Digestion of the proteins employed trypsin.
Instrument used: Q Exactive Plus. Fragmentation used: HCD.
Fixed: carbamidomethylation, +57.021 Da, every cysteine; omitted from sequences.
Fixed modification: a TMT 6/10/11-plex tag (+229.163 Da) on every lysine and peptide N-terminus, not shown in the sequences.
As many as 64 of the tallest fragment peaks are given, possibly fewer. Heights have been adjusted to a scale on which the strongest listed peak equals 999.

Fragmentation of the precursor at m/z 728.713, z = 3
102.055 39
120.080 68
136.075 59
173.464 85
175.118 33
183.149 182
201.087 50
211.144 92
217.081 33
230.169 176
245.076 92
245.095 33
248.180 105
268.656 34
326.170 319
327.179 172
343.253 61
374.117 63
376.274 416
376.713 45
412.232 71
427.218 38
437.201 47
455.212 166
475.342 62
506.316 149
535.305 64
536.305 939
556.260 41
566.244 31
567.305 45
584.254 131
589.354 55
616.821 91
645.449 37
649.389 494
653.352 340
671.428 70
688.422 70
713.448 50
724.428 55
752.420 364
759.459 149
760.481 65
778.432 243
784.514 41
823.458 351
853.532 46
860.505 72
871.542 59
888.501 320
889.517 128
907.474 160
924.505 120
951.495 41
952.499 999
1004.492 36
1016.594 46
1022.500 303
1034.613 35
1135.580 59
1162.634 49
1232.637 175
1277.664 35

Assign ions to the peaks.
E immonium at 102.06, Y immonium at 136.08, int. PL-CO at 183.15, int. AE at 201.09, int. PL at 211.14, int. DE-CO at 217.08, intact tag at 230.17, int. DE at 245.08, y2^2+ at 268.66, int. PLD at 326.17, b1 at 343.25, int. DEE at 374.12, y1 at 376.27, int. EPLD at 455.21, b2 at 506.32, y2 at 536.31, int. PLDEE at 584.25, b3-CH4SO at 589.35, y8^2+ at 616.82, y3 at 649.39, b3 at 653.35, b4-CH4SO at 688.42, a4 at 724.43, b4 at 752.42, b5-CH4SO at 759.46, y4 at 778.43, b5 at 823.46, b6-CH4SO at 888.50, y5 at 907.47, a6 at 924.51, b6 at 952.50, y6-H2O at 1004.49, y6 at 1022.50, y7 at 1135.58, b8 at 1162.63, y8 at 1232.64, b9 at 1277.66

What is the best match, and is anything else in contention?
LYM[+15.9949]VAEPLDEELCK 99%